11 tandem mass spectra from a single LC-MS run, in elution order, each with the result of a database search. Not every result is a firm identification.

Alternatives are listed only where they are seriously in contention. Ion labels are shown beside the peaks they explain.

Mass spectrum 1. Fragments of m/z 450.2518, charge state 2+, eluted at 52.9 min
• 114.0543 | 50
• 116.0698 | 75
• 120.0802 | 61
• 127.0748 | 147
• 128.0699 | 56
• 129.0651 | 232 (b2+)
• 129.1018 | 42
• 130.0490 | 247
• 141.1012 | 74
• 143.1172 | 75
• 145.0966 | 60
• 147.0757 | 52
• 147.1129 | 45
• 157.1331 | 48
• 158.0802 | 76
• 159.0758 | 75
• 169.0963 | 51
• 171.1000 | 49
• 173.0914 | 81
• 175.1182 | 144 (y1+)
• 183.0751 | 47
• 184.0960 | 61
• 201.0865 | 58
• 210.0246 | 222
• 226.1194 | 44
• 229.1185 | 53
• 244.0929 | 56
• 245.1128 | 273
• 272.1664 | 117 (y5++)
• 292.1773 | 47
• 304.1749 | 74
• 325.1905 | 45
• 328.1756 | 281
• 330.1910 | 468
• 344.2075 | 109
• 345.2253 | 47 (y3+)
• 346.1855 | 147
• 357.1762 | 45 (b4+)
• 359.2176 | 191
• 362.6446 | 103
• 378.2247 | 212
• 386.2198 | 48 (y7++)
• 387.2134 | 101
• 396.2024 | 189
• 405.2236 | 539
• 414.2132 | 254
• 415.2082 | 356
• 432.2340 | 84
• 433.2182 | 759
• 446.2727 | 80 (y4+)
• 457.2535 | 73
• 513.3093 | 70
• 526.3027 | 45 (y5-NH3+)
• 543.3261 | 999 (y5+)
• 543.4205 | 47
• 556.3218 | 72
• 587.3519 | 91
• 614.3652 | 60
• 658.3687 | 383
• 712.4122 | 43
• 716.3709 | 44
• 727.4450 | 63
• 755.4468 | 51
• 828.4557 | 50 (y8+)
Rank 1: AGIDPTGLR (0.99)
Formula: C38H66N12O13; Theoretical neutral mass: 898.4872 Da; Backbone bonds with an ion: 6 of 8; Protein: Mycoketide-CoA synthase (pks12, I6XD69)

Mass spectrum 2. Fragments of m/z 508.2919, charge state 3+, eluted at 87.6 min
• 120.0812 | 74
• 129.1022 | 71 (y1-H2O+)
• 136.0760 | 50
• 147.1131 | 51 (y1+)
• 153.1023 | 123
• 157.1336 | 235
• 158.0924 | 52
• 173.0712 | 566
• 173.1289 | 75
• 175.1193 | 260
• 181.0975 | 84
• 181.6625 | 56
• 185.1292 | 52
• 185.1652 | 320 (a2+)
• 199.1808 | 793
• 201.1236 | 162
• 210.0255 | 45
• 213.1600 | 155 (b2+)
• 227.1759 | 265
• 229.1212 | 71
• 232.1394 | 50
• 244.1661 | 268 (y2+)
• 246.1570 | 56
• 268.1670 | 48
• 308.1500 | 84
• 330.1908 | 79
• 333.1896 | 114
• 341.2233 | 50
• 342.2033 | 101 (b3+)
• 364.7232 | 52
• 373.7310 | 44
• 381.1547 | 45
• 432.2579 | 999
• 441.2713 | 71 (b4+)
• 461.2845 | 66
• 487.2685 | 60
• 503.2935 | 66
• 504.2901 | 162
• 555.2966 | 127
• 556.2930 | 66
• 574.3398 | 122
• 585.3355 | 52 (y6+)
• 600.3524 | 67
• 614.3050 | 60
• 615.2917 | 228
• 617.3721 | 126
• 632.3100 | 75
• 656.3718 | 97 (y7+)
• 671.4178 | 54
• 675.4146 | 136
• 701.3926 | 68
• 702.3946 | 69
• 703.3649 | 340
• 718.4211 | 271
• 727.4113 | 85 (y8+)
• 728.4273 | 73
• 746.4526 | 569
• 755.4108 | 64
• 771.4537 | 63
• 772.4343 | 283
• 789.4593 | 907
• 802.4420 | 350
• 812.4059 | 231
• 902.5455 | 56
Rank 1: IVEVVAGGAAANAGVPK (0.90)
Formula: C67H115N19O21; Theoretical neutral mass: 1521.8515 Da; Backbone bonds with an ion: 8 of 16; Protein: Serine protease PepD (pepD, O53896)

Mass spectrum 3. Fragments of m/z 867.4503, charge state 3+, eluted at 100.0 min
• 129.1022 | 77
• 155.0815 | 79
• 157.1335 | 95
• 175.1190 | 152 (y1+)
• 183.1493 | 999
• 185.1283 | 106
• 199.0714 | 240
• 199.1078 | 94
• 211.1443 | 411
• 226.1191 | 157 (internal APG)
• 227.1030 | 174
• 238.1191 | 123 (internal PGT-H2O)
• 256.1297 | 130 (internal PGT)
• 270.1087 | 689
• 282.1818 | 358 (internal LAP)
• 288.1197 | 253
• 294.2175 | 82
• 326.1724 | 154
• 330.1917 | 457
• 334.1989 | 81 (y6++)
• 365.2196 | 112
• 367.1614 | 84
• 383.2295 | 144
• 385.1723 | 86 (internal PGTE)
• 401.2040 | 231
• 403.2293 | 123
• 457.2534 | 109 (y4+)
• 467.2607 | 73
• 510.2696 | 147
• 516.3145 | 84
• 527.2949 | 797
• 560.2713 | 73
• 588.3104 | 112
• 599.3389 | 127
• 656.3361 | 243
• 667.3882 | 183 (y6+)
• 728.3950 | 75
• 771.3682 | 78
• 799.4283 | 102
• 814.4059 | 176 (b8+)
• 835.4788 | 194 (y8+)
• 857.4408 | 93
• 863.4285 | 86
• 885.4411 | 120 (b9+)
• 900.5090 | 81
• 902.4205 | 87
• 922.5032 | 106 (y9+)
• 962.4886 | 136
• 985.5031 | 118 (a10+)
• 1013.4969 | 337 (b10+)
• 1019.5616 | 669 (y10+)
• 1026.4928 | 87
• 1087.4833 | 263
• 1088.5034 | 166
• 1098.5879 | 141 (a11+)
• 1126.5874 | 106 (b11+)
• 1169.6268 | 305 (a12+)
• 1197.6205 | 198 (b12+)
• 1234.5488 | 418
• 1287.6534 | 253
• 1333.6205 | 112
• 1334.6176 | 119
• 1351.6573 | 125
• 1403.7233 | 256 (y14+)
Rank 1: LRAEEASGAQLAPGTEPSPAPLGQPR (0.90)
Formula: C111H182N34O38; Theoretical neutral mass: 2599.3354 Da; Backbone bonds with an ion: 11 of 25; Protein: ESX-1 secretion-associated protein EspI (espI, P9WJC5)
Another precursor seems to contribute: DTALVFGQMDEPPGTR [z=2] - b3+ at 288.1197 | b4+ at 401.2040 | y5+ at 527.2949 | y6+ at 656.3361 | y7+ at 771.3682 | y10+ at 1087.4833 | y11+ at 1234.5488 | y12+ at 1333.6205

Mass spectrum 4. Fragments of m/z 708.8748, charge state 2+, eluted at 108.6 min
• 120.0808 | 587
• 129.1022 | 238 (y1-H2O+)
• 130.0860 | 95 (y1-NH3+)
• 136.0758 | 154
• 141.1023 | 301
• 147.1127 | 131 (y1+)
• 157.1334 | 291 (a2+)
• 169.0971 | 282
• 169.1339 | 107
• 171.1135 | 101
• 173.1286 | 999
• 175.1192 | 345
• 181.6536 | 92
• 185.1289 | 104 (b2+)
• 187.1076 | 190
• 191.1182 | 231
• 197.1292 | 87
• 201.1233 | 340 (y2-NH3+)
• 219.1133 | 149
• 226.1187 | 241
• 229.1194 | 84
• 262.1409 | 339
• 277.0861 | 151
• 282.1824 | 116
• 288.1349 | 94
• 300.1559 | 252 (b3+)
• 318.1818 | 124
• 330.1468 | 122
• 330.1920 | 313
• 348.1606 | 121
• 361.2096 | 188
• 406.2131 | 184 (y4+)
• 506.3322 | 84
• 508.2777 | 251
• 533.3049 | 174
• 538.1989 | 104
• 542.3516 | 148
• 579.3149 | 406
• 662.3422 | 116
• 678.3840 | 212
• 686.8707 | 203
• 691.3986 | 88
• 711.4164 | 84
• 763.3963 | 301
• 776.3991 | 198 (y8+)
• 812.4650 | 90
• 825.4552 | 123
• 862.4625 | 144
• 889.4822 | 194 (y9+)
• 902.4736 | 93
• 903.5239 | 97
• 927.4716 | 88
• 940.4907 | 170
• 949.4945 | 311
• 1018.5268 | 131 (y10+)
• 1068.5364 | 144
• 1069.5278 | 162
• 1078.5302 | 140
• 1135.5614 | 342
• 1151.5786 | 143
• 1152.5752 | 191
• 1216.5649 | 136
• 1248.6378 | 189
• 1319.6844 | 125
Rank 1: AIDVEIGDVVMGAK (0.99)
Formula: C61H105N15O21S; Theoretical neutral mass: 1415.7330 Da; Backbone bonds with an ion: 7 of 13; Protein: Probable oxidoreductase (lpdB, I6Y4U4)
Another precursor seems to contribute: TVM[+15.9949]ENFVAFVDK [z=2] - y2+ at 262.1409 | b3+ at 348.1606 | y3+ at 361.2096 | y4+ at 508.2777 | y5+ at 579.3149 | y6+ at 678.3840 | y7+ at 825.4552 | y9+ at 1068.5364

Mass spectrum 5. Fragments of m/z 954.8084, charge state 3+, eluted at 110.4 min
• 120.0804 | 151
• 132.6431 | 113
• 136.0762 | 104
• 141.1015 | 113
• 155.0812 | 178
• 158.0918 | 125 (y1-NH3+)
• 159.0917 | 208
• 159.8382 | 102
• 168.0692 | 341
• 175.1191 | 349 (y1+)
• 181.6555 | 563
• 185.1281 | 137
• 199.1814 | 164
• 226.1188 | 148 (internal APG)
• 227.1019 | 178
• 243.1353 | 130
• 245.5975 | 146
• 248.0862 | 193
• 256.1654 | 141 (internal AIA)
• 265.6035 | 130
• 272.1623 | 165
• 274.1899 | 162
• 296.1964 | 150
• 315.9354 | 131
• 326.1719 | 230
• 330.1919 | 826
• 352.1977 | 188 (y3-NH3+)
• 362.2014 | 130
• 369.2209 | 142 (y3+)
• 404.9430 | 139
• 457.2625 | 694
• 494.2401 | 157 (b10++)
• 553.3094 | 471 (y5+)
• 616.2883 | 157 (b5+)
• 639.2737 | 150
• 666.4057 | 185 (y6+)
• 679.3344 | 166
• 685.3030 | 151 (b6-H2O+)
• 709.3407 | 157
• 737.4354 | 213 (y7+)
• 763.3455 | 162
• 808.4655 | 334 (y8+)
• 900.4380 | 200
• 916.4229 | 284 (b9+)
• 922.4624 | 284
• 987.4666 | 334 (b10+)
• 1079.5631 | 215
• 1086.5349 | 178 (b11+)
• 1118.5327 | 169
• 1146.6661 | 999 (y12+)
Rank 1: AREQMSAAAAVDEDAEAPGAIAALPSPPR (0.90)
Formula: C120H196N36O43S; Theoretical neutral mass: 2861.3978 Da; Backbone bonds with an ion: 11 of 28; Protein: Probable fatty acid synthase Fas (Fatty acid synthetase) (fas, P95029)

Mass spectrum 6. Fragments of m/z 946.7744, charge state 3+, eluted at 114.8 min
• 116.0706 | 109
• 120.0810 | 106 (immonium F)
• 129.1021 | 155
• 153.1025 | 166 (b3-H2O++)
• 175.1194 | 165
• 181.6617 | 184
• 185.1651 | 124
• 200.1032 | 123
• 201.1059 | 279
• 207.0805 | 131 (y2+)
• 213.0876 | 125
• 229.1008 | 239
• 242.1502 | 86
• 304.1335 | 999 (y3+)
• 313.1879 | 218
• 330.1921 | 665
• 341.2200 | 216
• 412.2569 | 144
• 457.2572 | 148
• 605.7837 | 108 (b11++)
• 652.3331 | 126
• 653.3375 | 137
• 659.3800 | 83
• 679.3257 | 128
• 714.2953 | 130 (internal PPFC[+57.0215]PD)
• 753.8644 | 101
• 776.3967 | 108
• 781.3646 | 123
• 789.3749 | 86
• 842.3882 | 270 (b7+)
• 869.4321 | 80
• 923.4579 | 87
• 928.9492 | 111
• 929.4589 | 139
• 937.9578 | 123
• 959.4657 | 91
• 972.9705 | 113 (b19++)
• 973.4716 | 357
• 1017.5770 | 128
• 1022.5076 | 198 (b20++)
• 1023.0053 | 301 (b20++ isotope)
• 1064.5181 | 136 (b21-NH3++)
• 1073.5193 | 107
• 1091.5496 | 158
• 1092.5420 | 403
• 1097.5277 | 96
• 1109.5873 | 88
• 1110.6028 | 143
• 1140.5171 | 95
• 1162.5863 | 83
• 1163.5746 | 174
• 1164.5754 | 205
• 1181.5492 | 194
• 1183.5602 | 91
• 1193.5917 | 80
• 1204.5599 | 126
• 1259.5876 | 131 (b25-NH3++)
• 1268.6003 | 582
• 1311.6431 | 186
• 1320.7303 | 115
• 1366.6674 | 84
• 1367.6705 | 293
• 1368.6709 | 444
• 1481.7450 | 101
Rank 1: KPPFC[+57.0215]PDPAEAAASPVTHAVTSSTDPMG (0.60)
Another precursor seems to contribute: VLQAIGFAPNVEGYGLDK [z=2] - b3+ at 341.2200 | b4+ at 412.2569 | y6+ at 652.3331 | y13+ at 1366.6674

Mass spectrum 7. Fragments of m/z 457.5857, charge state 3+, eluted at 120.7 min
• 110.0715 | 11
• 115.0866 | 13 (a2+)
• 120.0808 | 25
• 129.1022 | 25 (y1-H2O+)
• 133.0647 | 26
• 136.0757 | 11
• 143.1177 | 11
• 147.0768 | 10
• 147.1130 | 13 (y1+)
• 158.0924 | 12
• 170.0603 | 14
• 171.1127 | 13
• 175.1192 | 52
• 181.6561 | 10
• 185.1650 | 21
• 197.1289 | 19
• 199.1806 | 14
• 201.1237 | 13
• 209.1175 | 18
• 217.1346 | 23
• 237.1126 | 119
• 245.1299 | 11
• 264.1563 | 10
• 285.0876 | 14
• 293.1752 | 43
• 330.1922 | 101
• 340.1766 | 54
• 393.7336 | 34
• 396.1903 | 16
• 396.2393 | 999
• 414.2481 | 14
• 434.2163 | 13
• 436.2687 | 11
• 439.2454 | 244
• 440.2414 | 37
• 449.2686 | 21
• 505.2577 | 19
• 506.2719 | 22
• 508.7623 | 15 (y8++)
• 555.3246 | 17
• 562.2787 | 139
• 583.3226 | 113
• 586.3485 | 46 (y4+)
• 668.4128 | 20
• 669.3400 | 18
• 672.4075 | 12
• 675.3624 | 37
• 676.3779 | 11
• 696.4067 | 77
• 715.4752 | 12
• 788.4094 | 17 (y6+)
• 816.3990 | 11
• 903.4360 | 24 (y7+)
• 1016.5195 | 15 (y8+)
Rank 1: AAVILDSDPWRK (0.90)
Formula: C62H99N17O18; Theoretical neutral mass: 1369.7354 Da; Backbone bonds with an ion: 5 of 11; Protein: Probable FEIII-dicitrate-binding periplasmic lipoprotein FecB (fecB, O53291)
Another precursor seems to contribute: RVPTELIGAMQR [z=3] - y1+ at 175.1192 | y3+ at 434.2163 | y4+ at 505.2577 | y5+ at 562.2787 | b5+ at 583.3226 | y6+ at 675.3624 | b6+ at 696.4067

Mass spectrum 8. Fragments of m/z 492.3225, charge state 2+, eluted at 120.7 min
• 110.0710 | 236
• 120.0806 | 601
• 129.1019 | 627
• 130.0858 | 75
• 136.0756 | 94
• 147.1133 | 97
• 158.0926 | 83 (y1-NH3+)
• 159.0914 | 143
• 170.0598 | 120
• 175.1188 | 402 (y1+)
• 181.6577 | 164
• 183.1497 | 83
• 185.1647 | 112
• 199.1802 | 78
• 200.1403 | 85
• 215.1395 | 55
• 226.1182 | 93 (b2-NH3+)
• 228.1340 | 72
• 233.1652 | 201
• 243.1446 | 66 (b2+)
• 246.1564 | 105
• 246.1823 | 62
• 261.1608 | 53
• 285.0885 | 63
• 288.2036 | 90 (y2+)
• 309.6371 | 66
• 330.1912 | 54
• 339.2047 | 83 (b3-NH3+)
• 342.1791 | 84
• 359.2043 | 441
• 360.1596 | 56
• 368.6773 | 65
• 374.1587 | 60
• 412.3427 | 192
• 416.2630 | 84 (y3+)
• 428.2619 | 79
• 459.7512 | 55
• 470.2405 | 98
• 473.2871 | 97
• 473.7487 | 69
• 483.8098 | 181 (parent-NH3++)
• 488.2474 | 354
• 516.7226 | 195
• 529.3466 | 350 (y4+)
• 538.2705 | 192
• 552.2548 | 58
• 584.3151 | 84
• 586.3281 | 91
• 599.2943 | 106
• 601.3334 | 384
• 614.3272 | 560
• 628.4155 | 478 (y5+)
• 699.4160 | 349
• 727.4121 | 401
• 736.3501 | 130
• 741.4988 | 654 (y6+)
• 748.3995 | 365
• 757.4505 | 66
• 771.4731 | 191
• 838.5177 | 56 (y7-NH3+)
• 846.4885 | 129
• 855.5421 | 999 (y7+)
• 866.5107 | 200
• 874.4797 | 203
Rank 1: KNLVLQIR (0.99)
Formula: C44H82N14O11; Theoretical neutral mass: 982.6287 Da; Backbone bonds with an ion: 7 of 7; Protein: Transcriptional regulator BlaI (blaI, P9WMJ5)

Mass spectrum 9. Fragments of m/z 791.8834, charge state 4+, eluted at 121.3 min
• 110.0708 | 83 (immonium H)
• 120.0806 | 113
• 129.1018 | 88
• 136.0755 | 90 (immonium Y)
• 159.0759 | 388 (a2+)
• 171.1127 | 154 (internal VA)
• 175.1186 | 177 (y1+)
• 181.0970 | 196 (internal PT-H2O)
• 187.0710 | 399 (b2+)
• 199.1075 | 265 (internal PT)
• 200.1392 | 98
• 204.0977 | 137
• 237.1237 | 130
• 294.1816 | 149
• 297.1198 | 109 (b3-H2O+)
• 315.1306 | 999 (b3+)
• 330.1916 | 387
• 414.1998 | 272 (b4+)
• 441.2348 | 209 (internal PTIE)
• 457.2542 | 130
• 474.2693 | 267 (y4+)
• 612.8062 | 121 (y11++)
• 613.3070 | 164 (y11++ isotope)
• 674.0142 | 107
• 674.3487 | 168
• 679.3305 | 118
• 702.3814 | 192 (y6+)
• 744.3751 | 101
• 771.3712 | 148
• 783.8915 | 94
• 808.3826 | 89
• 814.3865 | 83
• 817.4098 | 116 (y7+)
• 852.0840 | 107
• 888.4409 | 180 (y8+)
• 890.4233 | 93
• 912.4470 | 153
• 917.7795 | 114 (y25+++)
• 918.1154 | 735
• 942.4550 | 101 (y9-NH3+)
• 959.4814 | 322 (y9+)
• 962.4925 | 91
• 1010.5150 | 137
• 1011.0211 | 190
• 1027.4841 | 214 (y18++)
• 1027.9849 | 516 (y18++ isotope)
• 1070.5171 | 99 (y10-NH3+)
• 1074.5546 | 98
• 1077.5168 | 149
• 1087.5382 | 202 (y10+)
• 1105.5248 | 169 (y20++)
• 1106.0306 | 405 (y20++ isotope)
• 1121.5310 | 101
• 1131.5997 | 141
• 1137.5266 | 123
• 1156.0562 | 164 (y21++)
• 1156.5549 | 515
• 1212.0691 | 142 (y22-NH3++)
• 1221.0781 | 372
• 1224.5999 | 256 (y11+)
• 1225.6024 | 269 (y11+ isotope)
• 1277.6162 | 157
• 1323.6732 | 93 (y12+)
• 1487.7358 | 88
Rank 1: DAQVPTIETGVGNC[+57.0215]HVYVHQAADLDVAER (0.99)
Formula: C134H210N40O47S; Theoretical neutral mass: 3163.4993 Da; Backbone bonds with an ion: 15 of 28; Protein: Gamma-glutamyl phosphate reductase (proA, P9WHV1)

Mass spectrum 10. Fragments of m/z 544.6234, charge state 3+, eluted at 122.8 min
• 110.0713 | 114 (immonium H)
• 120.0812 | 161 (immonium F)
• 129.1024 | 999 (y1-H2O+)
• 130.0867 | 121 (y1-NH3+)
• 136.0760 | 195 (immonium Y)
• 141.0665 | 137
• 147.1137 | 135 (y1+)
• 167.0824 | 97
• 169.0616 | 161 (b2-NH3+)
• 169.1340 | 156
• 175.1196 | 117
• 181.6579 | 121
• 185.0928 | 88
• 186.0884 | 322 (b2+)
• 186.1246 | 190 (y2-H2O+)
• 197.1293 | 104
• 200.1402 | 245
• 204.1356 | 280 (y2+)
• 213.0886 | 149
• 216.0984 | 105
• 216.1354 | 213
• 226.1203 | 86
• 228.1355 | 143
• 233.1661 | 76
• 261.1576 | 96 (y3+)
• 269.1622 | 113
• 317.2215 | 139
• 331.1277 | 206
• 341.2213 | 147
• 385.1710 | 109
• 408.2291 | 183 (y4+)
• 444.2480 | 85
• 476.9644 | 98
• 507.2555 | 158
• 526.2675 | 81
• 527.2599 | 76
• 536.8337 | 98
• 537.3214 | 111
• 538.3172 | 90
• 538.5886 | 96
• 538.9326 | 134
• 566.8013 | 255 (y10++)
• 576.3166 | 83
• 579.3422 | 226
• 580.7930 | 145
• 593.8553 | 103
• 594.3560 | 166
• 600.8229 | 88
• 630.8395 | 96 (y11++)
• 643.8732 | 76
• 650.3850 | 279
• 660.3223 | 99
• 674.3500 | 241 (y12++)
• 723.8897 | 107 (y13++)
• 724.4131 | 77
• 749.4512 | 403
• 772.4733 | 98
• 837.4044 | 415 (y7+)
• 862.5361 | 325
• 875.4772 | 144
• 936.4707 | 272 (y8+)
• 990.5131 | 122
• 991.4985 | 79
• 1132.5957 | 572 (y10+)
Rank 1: ANVSKPVVYEHFGGK (0.99)
Formula: C75H114N20O21; Theoretical neutral mass: 1630.8467 Da; Backbone bonds with an ion: 10 of 14; Protein: Probable transcriptional regulatory protein (Probably TetR-family) (Rv1019, P96381)
Another precursor seems to contribute: NLLVAPHGIR [z=2] - y1+ at 175.1196 | b2+ at 228.1355 | b3+ at 341.2213 | y5+ at 579.3422 | y7+ at 749.4512 | y8+ at 862.5361

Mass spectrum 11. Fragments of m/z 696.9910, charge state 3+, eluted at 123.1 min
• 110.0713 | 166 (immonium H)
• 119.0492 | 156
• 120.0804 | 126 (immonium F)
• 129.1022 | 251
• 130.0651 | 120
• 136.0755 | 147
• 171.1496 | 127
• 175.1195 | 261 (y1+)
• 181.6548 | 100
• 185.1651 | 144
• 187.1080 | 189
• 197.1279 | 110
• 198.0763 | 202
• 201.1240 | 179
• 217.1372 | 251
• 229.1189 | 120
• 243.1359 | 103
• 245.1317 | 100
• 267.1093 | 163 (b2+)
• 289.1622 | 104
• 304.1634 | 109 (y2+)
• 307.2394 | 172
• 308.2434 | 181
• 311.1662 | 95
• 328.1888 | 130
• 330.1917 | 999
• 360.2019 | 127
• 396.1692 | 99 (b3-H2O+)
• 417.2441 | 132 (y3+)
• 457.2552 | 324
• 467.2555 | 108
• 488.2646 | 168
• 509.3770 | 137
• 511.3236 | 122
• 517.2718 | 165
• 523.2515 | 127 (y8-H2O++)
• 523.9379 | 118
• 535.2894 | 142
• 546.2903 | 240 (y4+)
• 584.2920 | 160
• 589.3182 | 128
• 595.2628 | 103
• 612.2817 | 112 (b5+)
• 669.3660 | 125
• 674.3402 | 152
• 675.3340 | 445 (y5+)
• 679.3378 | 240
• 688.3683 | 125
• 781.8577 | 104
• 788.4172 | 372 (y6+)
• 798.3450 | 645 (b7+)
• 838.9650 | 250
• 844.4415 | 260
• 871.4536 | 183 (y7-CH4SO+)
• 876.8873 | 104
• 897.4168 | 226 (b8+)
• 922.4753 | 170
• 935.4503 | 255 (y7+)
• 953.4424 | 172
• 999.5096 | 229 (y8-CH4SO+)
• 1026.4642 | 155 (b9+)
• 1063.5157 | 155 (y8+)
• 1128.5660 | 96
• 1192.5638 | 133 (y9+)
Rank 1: HEFPTADVEQM[+15.9949]LEEIER (0.99)
Formula: C89H137N23O33S; Theoretical neutral mass: 2087.9470 Da; Backbone bonds with an ion: 12 of 16; Protein: Putative antitoxin VapB13 (vapB13, P9WJ51)

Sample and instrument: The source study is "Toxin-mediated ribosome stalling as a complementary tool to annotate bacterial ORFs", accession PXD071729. Organism of origin: Mycobacterium tuberculosis H37Rv. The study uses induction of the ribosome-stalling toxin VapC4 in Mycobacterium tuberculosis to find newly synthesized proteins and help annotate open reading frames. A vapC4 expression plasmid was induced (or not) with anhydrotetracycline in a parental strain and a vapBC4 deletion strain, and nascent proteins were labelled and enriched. Cleavage enzyme: trypsin. Spectrometer: Orbitrap Eclipse.